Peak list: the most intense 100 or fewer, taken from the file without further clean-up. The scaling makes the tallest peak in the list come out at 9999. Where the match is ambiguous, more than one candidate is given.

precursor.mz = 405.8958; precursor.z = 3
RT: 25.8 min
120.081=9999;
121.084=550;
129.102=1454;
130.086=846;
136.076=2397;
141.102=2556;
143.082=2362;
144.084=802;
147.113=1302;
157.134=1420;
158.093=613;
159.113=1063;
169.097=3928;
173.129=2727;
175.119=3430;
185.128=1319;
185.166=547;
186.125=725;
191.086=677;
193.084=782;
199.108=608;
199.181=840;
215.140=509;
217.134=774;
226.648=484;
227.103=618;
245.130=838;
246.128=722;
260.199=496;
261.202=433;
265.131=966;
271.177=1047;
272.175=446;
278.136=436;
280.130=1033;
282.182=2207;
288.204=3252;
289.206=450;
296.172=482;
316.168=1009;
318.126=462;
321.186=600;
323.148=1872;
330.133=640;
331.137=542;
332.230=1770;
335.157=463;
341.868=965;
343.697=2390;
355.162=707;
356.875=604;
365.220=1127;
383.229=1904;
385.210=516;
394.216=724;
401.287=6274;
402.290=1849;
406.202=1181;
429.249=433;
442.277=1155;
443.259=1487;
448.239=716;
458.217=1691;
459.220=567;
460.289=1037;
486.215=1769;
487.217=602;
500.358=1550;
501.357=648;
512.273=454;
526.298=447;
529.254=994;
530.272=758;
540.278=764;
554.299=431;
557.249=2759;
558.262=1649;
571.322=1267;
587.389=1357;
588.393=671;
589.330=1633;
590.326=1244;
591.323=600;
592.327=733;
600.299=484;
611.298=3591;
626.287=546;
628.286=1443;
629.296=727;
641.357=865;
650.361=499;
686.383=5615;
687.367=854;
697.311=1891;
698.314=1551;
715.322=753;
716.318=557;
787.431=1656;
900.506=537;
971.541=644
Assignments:
147.113,y1 +K
332.230,y2 +K(cam)
460.289,y3 +Q
589.330,y4 +E
686.383,y5 +P
343.697,y5 2+
787.431,y6 +T
394.216,y6 2+
900.506,y7 +L
971.541,y8 +A
356.875,y9 3+ +P
245.130,b2 +FP
316.168,b3 +A
429.249,b4 +L
129.102,y1-H2O
130.086,y1-NH3
442.277,y3-H2O
443.259,y3-NH3
571.322,y4-H2O
385.210,y6-H2O 2+
526.298,y9-NH3 2+
217.134,a2
282.182,PAL internal
355.162,PEQ internal
383.229,PALT internal
540.278,PEQK(cam) internal
120.081,immonium F
121.084,immonium F 13C
Sequences that fit: {"FPALTPEQK(cam)K": 0.90}
Modifications: carbamidomethylation on K9; Molecular formula: C56H90N14O16; Calculated mass: 1214.6659 Da; Share of listed intensity explained: 34%; Backbone bonds with an ion: 9 of 9; Protein: Fructose-bisphosphate aldolase B (Aldob, Q91Y97); Organism: Mus musculus; Residues whose order the peaks leave open: none

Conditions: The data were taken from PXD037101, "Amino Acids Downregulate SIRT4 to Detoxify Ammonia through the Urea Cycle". Taxon: Mus musculus. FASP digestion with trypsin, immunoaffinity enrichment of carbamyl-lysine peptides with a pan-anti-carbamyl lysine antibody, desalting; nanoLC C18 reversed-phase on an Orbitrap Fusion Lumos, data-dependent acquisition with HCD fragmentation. Recorded for this sample: material: liver; extract: carbamyl-lysine peptide immunoenrichment. Digestion: trypsin. Fragment spectra were generated by HCD and measured on Orbitrap Fusion Lumos.